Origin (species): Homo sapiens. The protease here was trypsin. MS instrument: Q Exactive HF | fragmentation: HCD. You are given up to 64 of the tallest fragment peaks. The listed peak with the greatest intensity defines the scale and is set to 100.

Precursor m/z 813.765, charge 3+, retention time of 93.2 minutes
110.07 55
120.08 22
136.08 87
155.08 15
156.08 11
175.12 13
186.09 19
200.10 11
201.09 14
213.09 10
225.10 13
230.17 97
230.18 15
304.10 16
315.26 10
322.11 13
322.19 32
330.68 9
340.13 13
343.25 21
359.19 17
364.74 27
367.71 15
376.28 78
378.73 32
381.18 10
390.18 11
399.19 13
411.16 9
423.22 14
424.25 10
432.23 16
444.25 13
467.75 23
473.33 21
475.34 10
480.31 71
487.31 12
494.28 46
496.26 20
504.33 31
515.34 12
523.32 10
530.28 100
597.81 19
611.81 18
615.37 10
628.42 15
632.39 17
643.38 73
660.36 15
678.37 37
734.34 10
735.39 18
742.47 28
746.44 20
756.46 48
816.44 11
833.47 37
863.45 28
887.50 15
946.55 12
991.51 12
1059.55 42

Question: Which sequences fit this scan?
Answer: [+229.1629]-LHYIMGDYAEALSNQQK[+229.1629]
Confidence: 99%
Other possibilities: none found

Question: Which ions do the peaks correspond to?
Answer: 376.28 -> y1, 504.33 -> y2, 632.39 -> y3, 746.44 -> y4, 833.47 -> y5, 946.55 -> y6, 343.25 -> b1, 480.31 -> b2, 643.38 -> b3, 322.19 -> b3++, 756.46 -> b4, 378.73 -> b4++, 887.50 -> b5, 444.25 -> b5++, 1059.55 -> b7, 530.28 -> b7++, 611.81 -> b8++, 487.31 -> y2-NH3, 615.37 -> y3-NH3, 816.44 -> y5-NH3, 315.26 -> a1, 201.09 -> int. AE, 304.10 -> int. MGD, 110.07 -> immonium H, 136.08 -> immonium Y, 230.17 -> cleaved tag

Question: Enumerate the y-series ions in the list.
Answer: y1, y2, y3, y4, y5 and y6.